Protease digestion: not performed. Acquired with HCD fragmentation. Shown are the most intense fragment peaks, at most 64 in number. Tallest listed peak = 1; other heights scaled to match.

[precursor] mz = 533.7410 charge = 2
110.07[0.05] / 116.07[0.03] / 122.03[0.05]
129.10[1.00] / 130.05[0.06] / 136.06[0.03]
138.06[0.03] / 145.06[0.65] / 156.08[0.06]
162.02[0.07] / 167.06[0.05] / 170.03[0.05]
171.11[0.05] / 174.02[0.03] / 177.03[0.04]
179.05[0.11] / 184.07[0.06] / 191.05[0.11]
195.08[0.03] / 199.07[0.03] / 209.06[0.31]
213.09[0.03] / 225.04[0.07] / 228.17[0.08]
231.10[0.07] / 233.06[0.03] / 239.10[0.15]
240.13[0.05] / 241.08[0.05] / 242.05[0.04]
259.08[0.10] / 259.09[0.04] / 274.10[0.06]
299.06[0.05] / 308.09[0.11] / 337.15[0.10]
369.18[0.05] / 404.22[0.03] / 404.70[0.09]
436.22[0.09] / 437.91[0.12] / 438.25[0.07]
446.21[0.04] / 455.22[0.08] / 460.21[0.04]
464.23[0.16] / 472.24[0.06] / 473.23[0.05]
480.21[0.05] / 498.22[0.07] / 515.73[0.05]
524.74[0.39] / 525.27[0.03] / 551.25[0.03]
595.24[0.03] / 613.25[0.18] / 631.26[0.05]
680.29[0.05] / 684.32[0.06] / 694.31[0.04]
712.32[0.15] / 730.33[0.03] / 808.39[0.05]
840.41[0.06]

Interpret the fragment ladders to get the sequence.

With a charge of 2+, the precursor at m/z 533.7410 amounts to 1065.467 Da as a neutral molecule.

Beginning at water plus a proton (19.018), read the y ions from the C-terminus:
y1 122.03: +103.01 = C
y2 209.06: +87.03 = S
y3 337.15: +128.09 = K
y4 436.22: +99.07 = V
y5 551.25: +115.03 = D
y6 680.29: +129.04 = E
y7 808.39: +128.10 = K
The last y ion falls 258.08 short of MH+, which corresponds to possibly E + E

The b ions, taken from the N-terminus, build up from a proton (1.007):
b2 259.09: +258.08 = possibly E + E
b ion 631.26: +372.17 = possibly W + W
b ion 730.33: +99.07 = V
How far from the last b ion to MH+ minus water? 318.13 = a gap of unknown composition

Reading, N- to C-terminus: {258.08}KEDVKSC (unresolved stretches are given as masses).

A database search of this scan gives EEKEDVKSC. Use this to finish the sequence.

258.08 Da is EE, whose residues add up to 258.085.
The peptide's calculated mass is 1065.465 Da.

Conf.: confident
Interpreted peaks: y(1) = 122.03, y(2)-H2O = 191.05, y(2) = 209.06, a(2) = 231.10, b(2)-H2O = 241.08, b(2) = 259.09, y(3) = 337.15, b(3)-H2O = 369.18, y(7)++ = 404.70, y(4) = 436.22, y(8)-H2O++ = 460.21, b(8)-H2O++ = 464.23, internal-KEDV = 472.24, b(8)++ = 473.23, b(4)-H2O = 498.22, precursor-H2O++ = 524.74, y(5) = 551.25, b(5)-H2O = 613.25, b(5) = 631.26, y(6) = 680.29, b(6)-H2O = 712.32, b(6) = 730.33, y(7) = 808.39, b(7)-H2O = 840.41